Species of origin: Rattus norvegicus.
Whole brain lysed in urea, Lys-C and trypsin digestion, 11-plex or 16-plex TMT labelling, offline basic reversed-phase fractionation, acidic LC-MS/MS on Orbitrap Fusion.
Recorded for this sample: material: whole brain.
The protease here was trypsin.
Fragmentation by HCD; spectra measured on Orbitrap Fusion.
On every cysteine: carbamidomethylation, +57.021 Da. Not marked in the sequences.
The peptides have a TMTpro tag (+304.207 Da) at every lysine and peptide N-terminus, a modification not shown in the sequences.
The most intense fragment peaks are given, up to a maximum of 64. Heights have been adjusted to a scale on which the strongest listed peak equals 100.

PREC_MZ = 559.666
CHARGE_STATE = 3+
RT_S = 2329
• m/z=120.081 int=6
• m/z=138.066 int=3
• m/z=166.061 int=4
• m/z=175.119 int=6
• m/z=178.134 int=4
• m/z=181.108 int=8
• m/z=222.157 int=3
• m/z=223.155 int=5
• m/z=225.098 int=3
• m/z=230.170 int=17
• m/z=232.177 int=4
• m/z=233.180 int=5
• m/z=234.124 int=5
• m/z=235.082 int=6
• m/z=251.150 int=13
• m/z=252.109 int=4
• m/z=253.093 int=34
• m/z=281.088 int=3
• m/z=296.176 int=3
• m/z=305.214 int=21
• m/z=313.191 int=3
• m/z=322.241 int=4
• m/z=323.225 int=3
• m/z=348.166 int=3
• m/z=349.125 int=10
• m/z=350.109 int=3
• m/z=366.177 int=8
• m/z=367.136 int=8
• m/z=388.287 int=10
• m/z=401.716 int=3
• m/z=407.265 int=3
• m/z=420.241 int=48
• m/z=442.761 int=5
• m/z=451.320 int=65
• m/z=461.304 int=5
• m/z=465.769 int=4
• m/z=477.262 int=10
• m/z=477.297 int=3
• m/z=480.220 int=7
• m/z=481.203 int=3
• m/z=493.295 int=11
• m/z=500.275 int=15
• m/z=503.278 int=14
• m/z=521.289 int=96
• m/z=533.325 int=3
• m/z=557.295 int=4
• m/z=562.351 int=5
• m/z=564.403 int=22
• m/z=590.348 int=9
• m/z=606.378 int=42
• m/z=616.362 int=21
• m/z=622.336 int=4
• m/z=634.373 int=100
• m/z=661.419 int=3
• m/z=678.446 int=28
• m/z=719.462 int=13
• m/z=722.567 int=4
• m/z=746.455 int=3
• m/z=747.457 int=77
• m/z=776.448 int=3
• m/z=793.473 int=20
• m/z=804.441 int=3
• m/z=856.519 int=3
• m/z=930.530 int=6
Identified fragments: 451.320 [y1]; 564.403 [y2]; 678.446 [y3]; 793.473 [y4]; 930.530 [y5]; 465.769 [y5²⁺]; 420.241 [b1]; 521.289 [b2]; 634.373 [b3]; 747.457 [b4]; 442.761 [b5²⁺]; 500.275 [b6²⁺]; 557.295 [b7²⁺]; 661.419 [y3-NH3]; 776.448 [y4-NH3]; 503.278 [b2-H2O]; 616.362 [b3-H2O]; 493.295 [a2]; 606.378 [a3]; 719.462 [a4]; 223.155 [internal LH-CO]; 225.098 [internal HD-CO]; 251.150 [internal LH]; 253.093 [internal HD]; 366.177 [internal LHD]; 367.136 [internal HDN]; 480.220 [internal LHDN]; 305.214 [tag ion]
Proposed peptide: DTILHDNLK (very strong)
Modifications: only the fixed ones
Elemental formula: C62[13C]14H127N15[15N]4O22
Calculated monoisotopic mass: 1675.9754 Da
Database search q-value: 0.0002
Protein: Guanine nucleotide-binding protein subunit alpha-13 (Gna13, Q6Q7Y5)
Protein's organism: Rattus norvegicus
Measured neutral mass: 1675.976 Da
Residues the ladder does not order: none